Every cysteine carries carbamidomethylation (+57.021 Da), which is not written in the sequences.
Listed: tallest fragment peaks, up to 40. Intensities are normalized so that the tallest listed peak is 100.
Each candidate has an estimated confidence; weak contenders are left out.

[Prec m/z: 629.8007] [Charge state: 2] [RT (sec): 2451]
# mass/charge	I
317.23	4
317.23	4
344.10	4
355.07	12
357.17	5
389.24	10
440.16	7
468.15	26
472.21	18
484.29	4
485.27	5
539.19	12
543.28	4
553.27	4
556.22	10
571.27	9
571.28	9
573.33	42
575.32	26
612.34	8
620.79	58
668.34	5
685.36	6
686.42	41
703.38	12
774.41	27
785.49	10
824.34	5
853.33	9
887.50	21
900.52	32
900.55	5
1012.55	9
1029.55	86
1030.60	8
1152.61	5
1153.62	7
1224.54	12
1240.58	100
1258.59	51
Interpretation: QY[+79.9663]LAQWLEK
Probability: 0.99
Other candidates: none in contention
PTMs: phosphorylation on Y2 | Molecular formula: C56H84N13O18P | Intensity explained: 39% | Bond coverage: 5 of 8 | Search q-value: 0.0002 | Protein match: Signal transducer and activator of transcription 1-alpha/beta (STAT1, P42224) | Organism: Homo sapiens | Order not shown by the fragments: Q1-Y2, L7-K9
Assignments: 344.10 [a2]; 355.07 [b2-NH3]; 389.24 [y3]; 468.15 [b3-NH3]; 539.19 [b4-NH3]; 556.22 [b4]; 575.32 [y4]; 620.79 [parent-H2O++]; 685.36 [y5-H2O]; 703.38 [y5]; 774.41 [y6]; 853.33 [b6-NH3]; 887.50 [y7]; 1258.59 [parent]

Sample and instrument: The sample was taken from Homo sapiens. Experimental condition: strain: HEK293T; material: cell lysate; extract: TiO2 phosphopeptide enrichment. The enzyme used for digestion was trypsin.